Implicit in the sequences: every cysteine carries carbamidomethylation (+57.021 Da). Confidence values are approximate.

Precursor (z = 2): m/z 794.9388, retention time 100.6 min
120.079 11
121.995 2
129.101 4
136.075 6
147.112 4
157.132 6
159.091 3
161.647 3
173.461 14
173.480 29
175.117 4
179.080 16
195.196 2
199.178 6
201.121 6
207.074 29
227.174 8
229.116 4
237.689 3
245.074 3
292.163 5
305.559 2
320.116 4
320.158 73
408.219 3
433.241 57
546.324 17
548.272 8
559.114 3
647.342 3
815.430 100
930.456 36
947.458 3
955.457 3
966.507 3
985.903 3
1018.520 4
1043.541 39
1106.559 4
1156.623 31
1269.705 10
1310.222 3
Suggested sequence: (carb)-YIIILDPAVSTGQR [90%]
Mods: carbamylation on the N-terminus
Mass error: +0.6 ppm
Explained intensity: 81%
Bond coverage: 9 of 13
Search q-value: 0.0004
Organism: Labeo rohita
Precursor neutral mass: 1587.863 Da
Residues the ladder does not order: P7-A8, S10-Q13
Annotation:
mz,ion
175.117,y1
548.272,y5
647.342,y6
815.430,y8
408.219,y8^2
930.456,y9
1043.541,y10
1156.623,y11
1269.705,y12
207.074,b1
320.158,b2
433.241,b3
546.324,b4
179.080,a1
292.163,a2
199.178,int. II-CO
201.121,int. LD-CO
227.174,int. II
229.116,int. LD
136.075,immonium Y

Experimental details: organism=Labeo rohita. Sample conditions: material: intestine tissue; treatment: vehicle (PBS injection); time: 48 hours post infection. The protein sample was treated with trypsin for digestion. Acquisition details: instrument Orbitrap Fusion, fragmentation HCD.